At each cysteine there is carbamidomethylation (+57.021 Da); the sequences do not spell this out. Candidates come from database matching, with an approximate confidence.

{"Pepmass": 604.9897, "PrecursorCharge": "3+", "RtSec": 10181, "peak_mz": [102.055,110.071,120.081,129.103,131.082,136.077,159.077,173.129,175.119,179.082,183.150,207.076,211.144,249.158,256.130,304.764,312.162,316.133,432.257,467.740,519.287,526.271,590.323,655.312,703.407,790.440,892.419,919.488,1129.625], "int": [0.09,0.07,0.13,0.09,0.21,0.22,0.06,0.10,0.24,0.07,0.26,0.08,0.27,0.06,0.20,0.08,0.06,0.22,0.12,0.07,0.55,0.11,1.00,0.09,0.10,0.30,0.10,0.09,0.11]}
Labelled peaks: [(175.119, "y1 +R"), (432.257, "y4 +SAV"), (519.287, "y5 +S"), (590.323, "y6 +A"), (703.407, "y7 +L"), (790.440, "y8 +S"), (919.488, "y9 +E"), (1129.625, "y11 +PL"), (159.077, "b2 +SA"), (256.130, "b3 +P"), (131.082, "a2"), (183.150, "int. PL-CO"), (211.144, "int. PL"), (316.133, "int. PMS"), (526.271, "int. PLPMS"), (655.312, "int. PMSPLE"), (102.055, "immonium E")]
Ranked matches: {"SAPLPMSPLESLASSAVR": "moderate, 70%", "SAPIPMSPLESLASSAVR": "very low, 30%"}
Neutral mass: 1811.947 Da

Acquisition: Enzymatic digestion was performed using trypsin. Tandem mass spectra were obtained on Q Exactive.